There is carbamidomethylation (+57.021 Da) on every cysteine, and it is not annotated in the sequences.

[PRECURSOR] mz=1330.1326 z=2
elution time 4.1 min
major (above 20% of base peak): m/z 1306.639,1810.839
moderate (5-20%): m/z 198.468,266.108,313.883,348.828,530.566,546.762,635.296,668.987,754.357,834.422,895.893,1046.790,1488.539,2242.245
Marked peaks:
834.422  y7
1306.639  y11
1810.839  y15
Proposed peptide: ITNEMFIQM(ox)TQPIFDSLMNVDR
Conf.: about even
Precursor neutral mass: 2658.251 Da

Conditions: The sample: organism: Helicobacter pylori. The peptides come from proteins digested with trypsin.